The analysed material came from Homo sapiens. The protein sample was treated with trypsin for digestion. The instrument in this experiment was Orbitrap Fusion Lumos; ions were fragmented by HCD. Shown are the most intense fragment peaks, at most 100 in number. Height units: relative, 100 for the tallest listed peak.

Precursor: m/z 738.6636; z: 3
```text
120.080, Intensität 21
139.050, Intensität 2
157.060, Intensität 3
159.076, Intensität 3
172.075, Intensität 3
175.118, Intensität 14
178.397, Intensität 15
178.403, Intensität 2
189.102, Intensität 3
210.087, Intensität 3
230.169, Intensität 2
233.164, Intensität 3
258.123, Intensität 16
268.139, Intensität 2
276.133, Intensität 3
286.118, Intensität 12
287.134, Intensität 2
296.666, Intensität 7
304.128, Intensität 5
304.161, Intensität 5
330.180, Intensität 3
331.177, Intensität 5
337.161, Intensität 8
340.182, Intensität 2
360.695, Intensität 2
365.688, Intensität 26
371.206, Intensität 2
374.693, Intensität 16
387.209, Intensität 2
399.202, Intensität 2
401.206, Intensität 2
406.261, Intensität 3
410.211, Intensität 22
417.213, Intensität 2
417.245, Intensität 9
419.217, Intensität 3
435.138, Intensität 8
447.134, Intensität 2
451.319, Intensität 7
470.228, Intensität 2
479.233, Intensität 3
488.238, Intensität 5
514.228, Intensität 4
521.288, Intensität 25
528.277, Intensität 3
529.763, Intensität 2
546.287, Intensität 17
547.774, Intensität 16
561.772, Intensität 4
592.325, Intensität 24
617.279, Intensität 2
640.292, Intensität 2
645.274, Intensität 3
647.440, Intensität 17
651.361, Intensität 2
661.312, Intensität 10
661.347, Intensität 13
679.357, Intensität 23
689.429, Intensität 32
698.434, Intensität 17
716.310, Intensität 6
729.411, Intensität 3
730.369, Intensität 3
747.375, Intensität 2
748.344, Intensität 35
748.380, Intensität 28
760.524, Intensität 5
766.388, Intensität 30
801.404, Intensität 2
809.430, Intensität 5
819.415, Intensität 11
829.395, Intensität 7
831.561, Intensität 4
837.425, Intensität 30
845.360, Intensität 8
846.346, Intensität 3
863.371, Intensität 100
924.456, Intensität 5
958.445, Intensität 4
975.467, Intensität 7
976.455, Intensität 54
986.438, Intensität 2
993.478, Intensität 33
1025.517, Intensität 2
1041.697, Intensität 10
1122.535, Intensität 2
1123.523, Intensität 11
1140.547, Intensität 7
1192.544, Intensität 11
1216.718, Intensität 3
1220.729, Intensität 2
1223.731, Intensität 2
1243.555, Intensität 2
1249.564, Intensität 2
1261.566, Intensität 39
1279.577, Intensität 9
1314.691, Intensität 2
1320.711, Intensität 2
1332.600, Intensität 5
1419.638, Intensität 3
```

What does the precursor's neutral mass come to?
M = (m/z − 1.00728) × 3 = 2212.969 Da.

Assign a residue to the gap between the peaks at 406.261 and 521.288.
A difference of 115.027 is observed; it matches aspartate (D), residue mass 115.027.

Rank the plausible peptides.
#1 (+304.21)-TDASSASS(+79.97)FLDSDELER, 99%

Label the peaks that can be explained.
120.080 [imm F], 159.076 [int. AS], 175.118 [y1], 287.134 [y2-NH3], 304.161 [y2], 406.261 [b1], 417.245 [y3], 447.134 [int. DSDE], 521.288 [b2], 528.277 [y4-H2O], 546.287 [y4], 592.325 [b3], 640.292 [y11-H3PO4++], 651.361 [a4], 661.312 [y5], 661.347 [b4-H2O], 679.357 [b4], 748.344 [y6], 748.380 [b5-H2O], 766.388 [b5], 809.430 [a6], 819.415 [b6-H2O], 837.425 [b6], 845.360 [y7-H2O], 846.346 [y7-NH3], 863.371 [y7], 924.456 [b7], 958.445 [y8-H2O], 976.455 [y8], 993.478 [b8-H3PO4], 1123.523 [y9], 1140.547 [b9-H3PO4], 1192.544 [y10-H3PO4], 1279.577 [y11-H3PO4]